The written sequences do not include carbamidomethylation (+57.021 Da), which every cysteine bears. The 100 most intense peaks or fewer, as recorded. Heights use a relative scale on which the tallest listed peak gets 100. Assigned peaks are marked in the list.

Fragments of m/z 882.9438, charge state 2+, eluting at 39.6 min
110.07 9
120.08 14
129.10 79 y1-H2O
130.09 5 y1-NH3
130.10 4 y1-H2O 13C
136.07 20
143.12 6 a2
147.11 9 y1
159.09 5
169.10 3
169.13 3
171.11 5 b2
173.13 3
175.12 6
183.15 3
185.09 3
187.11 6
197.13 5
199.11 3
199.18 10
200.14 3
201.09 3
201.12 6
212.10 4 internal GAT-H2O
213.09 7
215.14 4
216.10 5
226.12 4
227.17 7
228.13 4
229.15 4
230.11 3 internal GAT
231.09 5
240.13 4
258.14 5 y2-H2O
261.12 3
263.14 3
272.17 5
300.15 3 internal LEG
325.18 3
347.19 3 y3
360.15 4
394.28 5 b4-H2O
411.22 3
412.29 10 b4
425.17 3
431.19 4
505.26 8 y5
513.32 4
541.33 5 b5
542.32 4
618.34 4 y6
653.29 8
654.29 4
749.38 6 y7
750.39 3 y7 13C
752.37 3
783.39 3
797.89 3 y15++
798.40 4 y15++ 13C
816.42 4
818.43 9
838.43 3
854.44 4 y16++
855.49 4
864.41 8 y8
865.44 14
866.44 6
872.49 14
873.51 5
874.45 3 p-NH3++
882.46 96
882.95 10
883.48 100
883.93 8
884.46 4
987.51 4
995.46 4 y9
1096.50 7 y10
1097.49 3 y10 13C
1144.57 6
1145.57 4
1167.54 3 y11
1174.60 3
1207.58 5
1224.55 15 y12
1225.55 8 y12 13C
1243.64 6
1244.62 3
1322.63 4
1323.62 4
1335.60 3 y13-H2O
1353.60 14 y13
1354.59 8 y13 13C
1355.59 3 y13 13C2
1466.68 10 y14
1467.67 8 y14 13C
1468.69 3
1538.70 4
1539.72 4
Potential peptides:
#1 GLKLEGATMDMLGTAEK (99%)
Formula: C74H129N19O26S2 | Mass error: -3.8 ppm | Matched intensity: 34% | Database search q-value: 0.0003 | Precursor neutral mass: 1763.873 Da | Residues the ladder does not order: G13-T14, A15-E16

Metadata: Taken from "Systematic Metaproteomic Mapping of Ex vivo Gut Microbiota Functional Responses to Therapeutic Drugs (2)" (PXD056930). Recorded for this sample: organism: human gut metagenome; material: feces (ex vivo cultured gut microbiota). Enzyme used for proteolysis: trypsin. Instrument: Orbitrap Exploris 480; fragmentation: HCD.